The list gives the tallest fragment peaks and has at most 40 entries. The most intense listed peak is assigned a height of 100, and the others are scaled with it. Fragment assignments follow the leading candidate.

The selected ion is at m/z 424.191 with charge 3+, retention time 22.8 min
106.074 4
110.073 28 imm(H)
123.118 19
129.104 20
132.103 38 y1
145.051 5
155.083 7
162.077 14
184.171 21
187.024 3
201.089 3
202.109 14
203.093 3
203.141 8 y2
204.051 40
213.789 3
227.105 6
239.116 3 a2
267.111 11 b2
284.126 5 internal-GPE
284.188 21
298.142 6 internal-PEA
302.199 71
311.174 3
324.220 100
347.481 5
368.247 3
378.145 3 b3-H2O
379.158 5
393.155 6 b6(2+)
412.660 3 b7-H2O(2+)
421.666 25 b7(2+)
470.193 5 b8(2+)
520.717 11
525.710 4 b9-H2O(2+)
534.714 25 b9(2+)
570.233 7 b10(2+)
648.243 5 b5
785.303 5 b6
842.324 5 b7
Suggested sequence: HEEHDHGPEAL (0.99)
Mods: none
Elemental formula: C53H75N17O20
Intensity explained: 33%
Backbone bonds with an ion: 7 of 10
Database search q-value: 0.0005
From protein: Zinc transporter ZIP10 (SLC39A10, Q9ULF5)
Taxon: Homo sapiens
Precursor neutral mass: 1269.551 Da
Order not fixed by the main ion series: H1-E2, E3-D5

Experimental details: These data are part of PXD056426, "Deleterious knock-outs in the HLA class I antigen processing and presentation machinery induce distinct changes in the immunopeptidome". This sample is of Homo sapiens origin. Sample details: strain: HAP1; material: cultured cells; extract: HLA class I immunopeptides (W6/32 immunoprecipitation). No digest: the peptides were measured without adding a protease. Tandem mass spectra were obtained on Q Exactive HF by means of HCD fragmentation.